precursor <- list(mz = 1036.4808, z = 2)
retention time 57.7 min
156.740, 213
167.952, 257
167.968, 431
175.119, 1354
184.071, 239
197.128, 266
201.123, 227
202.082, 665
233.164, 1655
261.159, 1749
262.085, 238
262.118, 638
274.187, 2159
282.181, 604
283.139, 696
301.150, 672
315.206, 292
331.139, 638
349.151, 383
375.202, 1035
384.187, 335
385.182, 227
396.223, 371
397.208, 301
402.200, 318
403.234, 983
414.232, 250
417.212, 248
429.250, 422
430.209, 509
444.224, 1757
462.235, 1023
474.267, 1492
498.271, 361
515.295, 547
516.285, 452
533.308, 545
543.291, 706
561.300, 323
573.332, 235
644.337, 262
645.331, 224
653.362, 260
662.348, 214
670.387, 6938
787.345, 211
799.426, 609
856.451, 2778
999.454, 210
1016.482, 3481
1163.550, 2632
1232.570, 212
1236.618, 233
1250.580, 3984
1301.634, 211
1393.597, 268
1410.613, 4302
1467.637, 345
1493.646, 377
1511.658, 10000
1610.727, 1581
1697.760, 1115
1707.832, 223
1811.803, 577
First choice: LFNSVTC(+57.02)SFC(+57.02)GEPVAEVR (99%)
Mods: carbamidomethylation on C7 and carbamidomethylation on C10 | Theoretical neutral mass: 2070.9503 Da | Share of listed intensity explained: 88% | Observed mass: 2070.947 Da | Order taken from the database: L1-F2, A15-E16
Fragment ions:
156.740, 213 "?"
167.952, 257 "?"
167.968, 431 "?"
175.119, 1354 "y1"
184.071, 239 "int. NS-18"
197.128, 266 "int. PV"
201.123, 227 "int. VT"
202.082, 665 "int. NS"
233.164, 1655 "a2"
261.159, 1749 "b2"
262.085, 238 "int. TC(+57.02)"
262.118, 638 "int. FN"
274.187, 2159 "y2"
282.181, 604 "?"
283.139, 696 "int. NSV-18"
301.150, 672 "int. NSV"
315.206, 292 "?"
331.139, 638 "int. FNS-18"
349.151, 383 "int. FNS"
375.202, 1035 "b3"
384.187, 335 "?"
385.182, 227 "?"
396.223, 371 "?"
397.208, 301 "int. EPVA"
402.200, 318 "int. NSVT"
403.234, 983 "?"
414.232, 250 "?"
417.212, 248 "?"
429.250, 422 "?"
430.209, 509 "?"
444.224, 1757 "b4-18"
462.235, 1023 "b4"
474.267, 1492 "y4"
498.271, 361 "?"
515.295, 547 "?"
516.285, 452 "?"
533.308, 545 "a5"
543.291, 706 "b5-18"
561.300, 323 "b5"
573.332, 235 "y5"
644.337, 262 "b6-18"
645.331, 224 "?"
653.362, 260 "y6-17"
662.348, 214 "b6"
670.387, 6938 "y6"
787.345, 211 "?"
799.426, 609 "y7"
856.451, 2778 "y8"
999.454, 210 "y9-17"
1016.482, 3481 "y9"
1163.550, 2632 "y10"
1232.570, 212 "y11-18"
1236.618, 233 "?"
1250.580, 3984 "y11"
1301.634, 211 "?"
1393.597, 268 "y12-17"
1410.613, 4302 "y12"
1467.637, 345 "?"
1493.646, 377 "y13-18"
1511.658, 10000 "y13"
1610.727, 1581 "y14"
1697.760, 1115 "y15"
1707.832, 223 "?"
1811.803, 577 "y16"

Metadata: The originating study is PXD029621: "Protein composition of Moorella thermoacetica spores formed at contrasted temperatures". In terms of species, the sample is from Moorella thermoacetica ATCC 39073. Spores lysed by bead beating, proteins given a short SDS-PAGE migration and in-gel trypsin digestion; nanoLC C18 75-min gradient on a Q Exactive Plus, data-dependent HCD, label-free spectral counting. Sample conditions: strain: ATCC 39073; material: spores; treatment: sporulation at 55 °C; medium: meat liver agar; extract: total spore protein extract. Protein cleavage by trypsin. Instrument: Exactive Plus (fragmentation by HCD).